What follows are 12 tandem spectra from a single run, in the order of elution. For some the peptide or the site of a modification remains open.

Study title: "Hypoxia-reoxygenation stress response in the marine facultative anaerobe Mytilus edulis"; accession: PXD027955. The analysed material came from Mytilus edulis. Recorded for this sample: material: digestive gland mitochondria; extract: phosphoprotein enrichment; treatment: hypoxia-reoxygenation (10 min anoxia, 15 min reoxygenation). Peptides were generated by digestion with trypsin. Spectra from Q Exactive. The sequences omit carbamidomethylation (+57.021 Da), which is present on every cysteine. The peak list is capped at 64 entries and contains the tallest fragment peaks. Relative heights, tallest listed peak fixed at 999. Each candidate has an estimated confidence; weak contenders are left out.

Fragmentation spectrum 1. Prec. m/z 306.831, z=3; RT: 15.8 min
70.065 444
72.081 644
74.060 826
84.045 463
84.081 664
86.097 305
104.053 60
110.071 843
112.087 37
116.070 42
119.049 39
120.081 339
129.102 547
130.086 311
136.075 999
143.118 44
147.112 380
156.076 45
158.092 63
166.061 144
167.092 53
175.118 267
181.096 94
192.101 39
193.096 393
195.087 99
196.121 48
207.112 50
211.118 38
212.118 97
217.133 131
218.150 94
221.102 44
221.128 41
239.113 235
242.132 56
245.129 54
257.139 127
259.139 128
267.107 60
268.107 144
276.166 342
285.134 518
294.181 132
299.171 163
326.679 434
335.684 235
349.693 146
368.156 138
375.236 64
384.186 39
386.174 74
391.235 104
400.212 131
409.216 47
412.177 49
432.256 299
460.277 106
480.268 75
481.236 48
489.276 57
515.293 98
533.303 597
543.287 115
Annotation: 175.118 = y1 +R, 276.166 = y2 +T, 375.236 = y3 +V, 432.256 = y4 +G, 533.303 = y5 +T, 335.684 = y6^2 +H, 409.216 = y7^2 +F, 158.092 = y1-NH3, 259.139 = y2-NH3, 515.293 = y5-H2O, 326.679 = y6-H2O^2, 400.212 = y7-H2O^2, 74.060 = a1, 221.128 = a2, 72.081 = V immonium, 110.071 = H immonium, 112.087 = R-NH3 immonium, 120.081 = F immonium
Top candidate: TFHTGVTR
Match confidence: 99%
Monoisotopic mass: 917.4719 Da

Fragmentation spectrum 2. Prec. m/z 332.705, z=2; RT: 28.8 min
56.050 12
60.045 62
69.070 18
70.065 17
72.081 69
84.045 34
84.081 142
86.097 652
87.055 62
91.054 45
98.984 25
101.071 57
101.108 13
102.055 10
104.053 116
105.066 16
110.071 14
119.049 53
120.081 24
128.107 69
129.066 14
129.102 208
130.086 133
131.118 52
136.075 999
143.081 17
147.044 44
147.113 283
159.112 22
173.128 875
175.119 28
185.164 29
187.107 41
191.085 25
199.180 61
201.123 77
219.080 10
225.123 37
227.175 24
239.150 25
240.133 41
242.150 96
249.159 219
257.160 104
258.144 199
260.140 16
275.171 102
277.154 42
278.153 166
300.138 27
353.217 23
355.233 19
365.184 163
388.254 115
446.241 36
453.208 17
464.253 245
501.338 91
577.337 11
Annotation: no assignments
Top candidate: no reliable match

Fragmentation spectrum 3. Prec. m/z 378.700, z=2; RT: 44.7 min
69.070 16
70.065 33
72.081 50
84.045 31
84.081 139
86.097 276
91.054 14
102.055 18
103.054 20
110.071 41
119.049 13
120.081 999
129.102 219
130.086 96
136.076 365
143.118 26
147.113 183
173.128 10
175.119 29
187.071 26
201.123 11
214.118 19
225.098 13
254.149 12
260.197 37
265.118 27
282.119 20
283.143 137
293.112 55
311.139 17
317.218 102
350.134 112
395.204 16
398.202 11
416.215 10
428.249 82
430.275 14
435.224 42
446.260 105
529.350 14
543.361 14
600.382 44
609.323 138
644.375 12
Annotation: no assignments
Top candidate: none found

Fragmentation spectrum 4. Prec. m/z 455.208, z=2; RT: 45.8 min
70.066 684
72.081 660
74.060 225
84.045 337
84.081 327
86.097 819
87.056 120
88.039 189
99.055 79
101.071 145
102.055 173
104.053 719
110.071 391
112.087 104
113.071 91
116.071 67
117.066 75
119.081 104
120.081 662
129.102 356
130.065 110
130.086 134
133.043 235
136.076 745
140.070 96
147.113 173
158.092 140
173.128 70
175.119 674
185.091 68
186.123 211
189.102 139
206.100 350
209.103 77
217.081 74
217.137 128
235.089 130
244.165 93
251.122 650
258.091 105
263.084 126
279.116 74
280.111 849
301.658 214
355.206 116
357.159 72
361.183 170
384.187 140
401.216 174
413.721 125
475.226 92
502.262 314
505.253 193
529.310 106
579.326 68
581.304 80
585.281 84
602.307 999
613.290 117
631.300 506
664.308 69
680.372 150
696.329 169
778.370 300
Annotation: 175.119 = y1 +R, 401.216 = y3 +PE, 502.262 = y4 +T, 631.300 = y5 +E, 778.370 = y6 +F, 279.116 = b2 +MF, 158.092 = y1-NH3, 384.187 = y3-NH3, 613.290 = y5-H2O, 251.122 = a2, 70.066 = P immonium, 74.060 = T immonium, 84.045 = E-H2O immonium, 102.055 = E immonium, 104.053 = M immonium, 112.087 = R-NH3 immonium, 120.081 = F immonium
Top candidate: MFETPER
Match confidence: 90%
Monoisotopic mass: 908.4062 Da

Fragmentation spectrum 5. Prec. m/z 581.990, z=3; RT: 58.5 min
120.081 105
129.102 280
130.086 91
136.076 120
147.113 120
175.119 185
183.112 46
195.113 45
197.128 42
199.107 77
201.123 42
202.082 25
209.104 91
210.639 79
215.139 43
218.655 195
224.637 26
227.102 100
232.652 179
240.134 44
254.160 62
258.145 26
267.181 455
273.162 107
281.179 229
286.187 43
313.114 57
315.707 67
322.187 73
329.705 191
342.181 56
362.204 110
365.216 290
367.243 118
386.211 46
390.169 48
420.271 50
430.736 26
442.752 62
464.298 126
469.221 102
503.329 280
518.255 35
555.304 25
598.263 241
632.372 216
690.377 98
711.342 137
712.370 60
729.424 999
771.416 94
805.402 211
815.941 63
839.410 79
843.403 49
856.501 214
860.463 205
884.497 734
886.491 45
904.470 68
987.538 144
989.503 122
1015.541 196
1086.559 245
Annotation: 175.119 = y1 +R, 503.329 = y4 +SLK, 632.372 = y5 +E, 729.424 = y6 +P, 365.216 = y6^2, 860.463 = y7 +M, 430.736 = y7^2, 989.503 = y8 +E, 1086.559 = y9 +P, 815.941 = y14^2, 367.243 = b3 +LPR, 464.298 = b4 +P, 232.652 = b4^2, 281.179 = b5^2 +P, 329.705 = b6^2 +P, 884.497 = b8 +PE, 442.752 = b8^2, 1015.541 = b9 +M, 286.187 = y2-NH3, 712.370 = b13-H2O^2, 856.501 = a8, 987.538 = a9, 183.112 = int SL-H2O, 195.113 = int PP, 199.107 = int PE-CO, 201.123 = int SL, 227.102 = int PE, 254.160 = int PR
Top candidate: LPRPPPPEMPESLKR
Match confidence: 99%
Monoisotopic mass: 1742.9502 Da

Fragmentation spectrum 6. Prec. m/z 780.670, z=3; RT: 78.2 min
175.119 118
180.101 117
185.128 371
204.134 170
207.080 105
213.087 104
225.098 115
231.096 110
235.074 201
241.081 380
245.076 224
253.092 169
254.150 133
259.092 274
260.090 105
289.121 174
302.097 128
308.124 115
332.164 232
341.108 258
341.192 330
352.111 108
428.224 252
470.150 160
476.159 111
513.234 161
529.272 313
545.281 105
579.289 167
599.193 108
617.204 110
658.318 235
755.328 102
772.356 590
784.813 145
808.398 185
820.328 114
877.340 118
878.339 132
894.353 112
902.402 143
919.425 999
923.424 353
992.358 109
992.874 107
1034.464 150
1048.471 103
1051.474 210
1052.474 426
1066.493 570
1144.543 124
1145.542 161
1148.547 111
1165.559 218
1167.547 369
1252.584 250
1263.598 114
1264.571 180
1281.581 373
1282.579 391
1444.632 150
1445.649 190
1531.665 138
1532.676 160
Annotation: no assignments
Top candidate: unknown

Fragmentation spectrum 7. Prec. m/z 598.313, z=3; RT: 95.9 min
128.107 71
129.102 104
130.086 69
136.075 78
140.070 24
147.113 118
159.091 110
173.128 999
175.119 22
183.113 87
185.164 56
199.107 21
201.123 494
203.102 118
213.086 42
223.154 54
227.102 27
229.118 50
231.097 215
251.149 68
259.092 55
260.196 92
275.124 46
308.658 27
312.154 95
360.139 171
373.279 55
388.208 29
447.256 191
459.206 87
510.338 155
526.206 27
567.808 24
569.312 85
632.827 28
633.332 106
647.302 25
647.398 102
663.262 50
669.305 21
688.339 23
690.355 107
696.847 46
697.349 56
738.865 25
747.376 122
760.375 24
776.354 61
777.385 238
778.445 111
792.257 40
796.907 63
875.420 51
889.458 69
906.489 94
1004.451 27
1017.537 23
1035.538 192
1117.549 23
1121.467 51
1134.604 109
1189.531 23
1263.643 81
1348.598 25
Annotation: 147.113 = y1 +K, 260.196 = y2 +L, 373.279 = y3 +I, 510.338 = y4 +H, 647.398 = y5 +H, 778.445 = y6 +M, 906.489 = y7 +Q, 1035.538 = y8 +E, 1134.604 = y9 +V, 567.808 = y9^2, 1263.643 = y10 +E, 696.847 = y11^2 +E, 747.376 = y12^2 +T, 796.907 = y13^2 +V, 201.123 = b2 +SL, 129.102 = y1-H2O, 130.086 = y1-NH3, 889.458 = y7-NH3, 1017.537 = y8-H2O, 688.339 = y11-NH3^2, 738.865 = y12-NH3^2, 183.113 = b2-H2O, 173.128 = a2, 203.102 = int TE-CO, 213.086 = int TE-H2O, 223.154 = int HI-CO, 229.118 = int EV, 231.097 = int TE, 251.149 = int HI, 259.092 = int EE, 275.124 = int HH, 360.139 = int TEE, 388.208 = int HHI, 459.206 = int VTEE, 526.206 = int EQMH, 697.349 = y11^2 isotope
Top candidate: SLVTEEVEQMHHILK
Match confidence: 99%
Monoisotopic mass: 1791.9189 Da

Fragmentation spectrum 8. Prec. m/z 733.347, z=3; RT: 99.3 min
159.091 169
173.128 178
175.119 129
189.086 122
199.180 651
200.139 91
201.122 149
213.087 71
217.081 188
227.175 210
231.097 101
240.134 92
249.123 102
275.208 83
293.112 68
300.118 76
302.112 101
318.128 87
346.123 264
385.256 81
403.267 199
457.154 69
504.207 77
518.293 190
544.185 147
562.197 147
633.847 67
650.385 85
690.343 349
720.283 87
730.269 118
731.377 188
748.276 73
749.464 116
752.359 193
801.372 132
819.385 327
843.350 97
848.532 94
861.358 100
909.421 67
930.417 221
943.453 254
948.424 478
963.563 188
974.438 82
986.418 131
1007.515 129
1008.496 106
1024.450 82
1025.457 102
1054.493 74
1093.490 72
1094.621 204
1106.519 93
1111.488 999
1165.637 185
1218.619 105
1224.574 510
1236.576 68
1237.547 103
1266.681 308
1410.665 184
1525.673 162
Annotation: 275.208 = y2 +KK, 403.267 = y3 +Q, 518.293 = y4 +D, 690.343 = y6 +GD, 819.385 = y7 +E, 948.424 = y8 +E, 1111.488 = y9 +Y, 1224.574 = y10 +L, 1410.665 = y11 +W, 1525.673 = y12 +D, 986.418 = y16^2, 227.175 = b2 +LL, 974.438 = b8, 385.256 = y3-H2O, 801.372 = y7-H2O, 930.417 = y8-H2O, 1093.490 = y9-H2O, 199.180 = a2, 189.086 = int SE-CO, 213.087 = int ET-H2O, 217.081 = int SE, 231.097 = int ET, 293.112 = int YE, 300.118 = int SET-H2O, 302.112 = int DW, 318.128 = int SET, 346.123 = int TED, 159.091 = W immonium
Top candidate: LLSETEDWLYEEGDDQKK
Match confidence: 90%
Monoisotopic mass: 2197.0063 Da
Likely also present: TVTAMDVVYALKR/2 at m/z 733.91, with 175.119 = y1, 201.122 = b2, 749.464 = y6, 848.532 = y7, 963.563 = y8, 1165.637 = y10, 1266.681 = y11

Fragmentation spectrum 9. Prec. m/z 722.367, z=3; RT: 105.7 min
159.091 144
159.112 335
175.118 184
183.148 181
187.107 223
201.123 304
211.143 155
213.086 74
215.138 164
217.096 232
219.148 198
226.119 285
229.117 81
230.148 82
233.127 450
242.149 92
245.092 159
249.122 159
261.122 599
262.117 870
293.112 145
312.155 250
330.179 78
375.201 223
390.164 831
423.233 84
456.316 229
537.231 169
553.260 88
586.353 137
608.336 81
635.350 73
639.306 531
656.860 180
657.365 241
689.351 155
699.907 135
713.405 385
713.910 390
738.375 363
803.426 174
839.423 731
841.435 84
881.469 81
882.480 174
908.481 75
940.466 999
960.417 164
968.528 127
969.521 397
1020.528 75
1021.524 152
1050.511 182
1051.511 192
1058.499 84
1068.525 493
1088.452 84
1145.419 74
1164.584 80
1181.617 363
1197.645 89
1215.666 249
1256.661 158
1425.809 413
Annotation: no assignments
Top candidate: no reliable match

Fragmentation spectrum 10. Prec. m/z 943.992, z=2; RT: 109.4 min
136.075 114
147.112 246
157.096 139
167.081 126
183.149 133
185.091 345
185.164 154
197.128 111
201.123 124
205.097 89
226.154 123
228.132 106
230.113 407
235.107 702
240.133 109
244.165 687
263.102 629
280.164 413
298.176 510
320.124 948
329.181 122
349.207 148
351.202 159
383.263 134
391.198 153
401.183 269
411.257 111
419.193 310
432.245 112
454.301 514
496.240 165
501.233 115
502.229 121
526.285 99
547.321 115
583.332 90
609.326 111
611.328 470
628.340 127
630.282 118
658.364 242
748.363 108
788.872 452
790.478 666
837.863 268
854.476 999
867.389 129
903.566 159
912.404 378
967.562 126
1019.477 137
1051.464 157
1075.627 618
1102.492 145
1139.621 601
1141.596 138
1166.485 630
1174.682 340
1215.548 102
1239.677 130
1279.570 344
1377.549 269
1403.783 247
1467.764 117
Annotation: no assignments
Top candidate: unassigned

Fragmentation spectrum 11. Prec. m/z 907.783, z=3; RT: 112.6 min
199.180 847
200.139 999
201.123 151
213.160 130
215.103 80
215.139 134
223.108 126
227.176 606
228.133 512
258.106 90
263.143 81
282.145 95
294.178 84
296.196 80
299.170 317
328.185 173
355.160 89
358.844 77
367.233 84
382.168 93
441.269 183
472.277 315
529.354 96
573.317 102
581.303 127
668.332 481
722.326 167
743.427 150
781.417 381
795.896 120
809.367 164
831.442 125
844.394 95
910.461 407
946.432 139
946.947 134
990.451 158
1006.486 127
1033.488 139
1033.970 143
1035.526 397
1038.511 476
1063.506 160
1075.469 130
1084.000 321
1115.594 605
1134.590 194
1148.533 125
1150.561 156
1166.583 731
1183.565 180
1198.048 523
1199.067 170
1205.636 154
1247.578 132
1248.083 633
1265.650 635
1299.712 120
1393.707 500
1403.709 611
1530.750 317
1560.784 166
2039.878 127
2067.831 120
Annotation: no assignments
Top candidate: unidentified
Seems to contain ions of: LIVDLTSSNCSHQVQQELSSTFAR/3 at m/z 907.45, with 227.176 = b2, 441.269 = b4, 581.303 = y5, 668.332 = y6, 781.417 = y7, 910.461 = y8, 1166.583 = y10, 1265.650 = y11, 1393.707 = y12

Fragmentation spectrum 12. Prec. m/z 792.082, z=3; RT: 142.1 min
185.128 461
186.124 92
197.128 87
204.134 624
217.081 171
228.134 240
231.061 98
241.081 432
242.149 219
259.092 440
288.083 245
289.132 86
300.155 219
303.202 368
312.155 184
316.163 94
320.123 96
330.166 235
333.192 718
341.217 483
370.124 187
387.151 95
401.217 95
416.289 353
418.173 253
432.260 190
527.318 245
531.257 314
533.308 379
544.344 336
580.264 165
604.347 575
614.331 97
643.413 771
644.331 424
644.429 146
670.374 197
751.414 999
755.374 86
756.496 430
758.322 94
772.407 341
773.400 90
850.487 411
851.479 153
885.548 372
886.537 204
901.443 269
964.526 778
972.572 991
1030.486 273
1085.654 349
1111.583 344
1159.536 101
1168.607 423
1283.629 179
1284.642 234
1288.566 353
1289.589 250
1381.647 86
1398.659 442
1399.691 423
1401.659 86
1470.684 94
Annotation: no assignments
Top candidate: unassigned